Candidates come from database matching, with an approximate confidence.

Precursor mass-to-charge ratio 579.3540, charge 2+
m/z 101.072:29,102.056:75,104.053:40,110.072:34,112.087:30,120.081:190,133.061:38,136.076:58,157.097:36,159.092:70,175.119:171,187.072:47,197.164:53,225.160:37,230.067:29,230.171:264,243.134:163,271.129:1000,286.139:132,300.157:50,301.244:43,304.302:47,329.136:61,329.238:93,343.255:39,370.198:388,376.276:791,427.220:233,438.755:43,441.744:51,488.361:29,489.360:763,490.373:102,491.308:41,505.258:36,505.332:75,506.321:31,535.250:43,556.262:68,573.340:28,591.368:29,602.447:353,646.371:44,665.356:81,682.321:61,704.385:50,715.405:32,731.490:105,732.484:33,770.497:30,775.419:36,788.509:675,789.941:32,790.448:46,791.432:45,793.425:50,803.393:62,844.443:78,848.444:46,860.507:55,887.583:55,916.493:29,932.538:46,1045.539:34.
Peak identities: [(102.056, "Imm-E"), (187.072, "int. GE"), (230.171, "intact tag"), (243.134, "int. EI"), (300.157, "int. LGE"), (370.198, "b3"), (376.276, "y1"), (427.220, "b4"), (489.360, "y2"), (556.262, "b5"), (602.447, "y3"), (731.490, "y4"), (770.497, "y5-H2O"), (788.509, "y5")]
Sequences that fit: {"[+42.0106]-DVLGEILK[+229.1629]": 0.50, "[+42.0106]-DLVGEILK[+229.1629]": 0.50}
Observed mass: 1156.693 Da

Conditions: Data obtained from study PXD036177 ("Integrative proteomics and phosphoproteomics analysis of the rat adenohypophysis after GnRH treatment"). The sample analysed here came from Rattus norvegicus. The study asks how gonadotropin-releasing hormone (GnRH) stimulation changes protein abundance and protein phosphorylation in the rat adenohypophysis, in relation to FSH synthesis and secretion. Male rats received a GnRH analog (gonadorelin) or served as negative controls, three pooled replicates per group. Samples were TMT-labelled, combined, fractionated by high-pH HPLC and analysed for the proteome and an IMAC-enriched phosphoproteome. Sample details: material: adenohypophysis; multiplexed conditions: negative control and GnRH (gonadorelin) treated. Proteolytic enzyme: trypsin. Data were collected with HCD fragmentation on Q Exactive HF.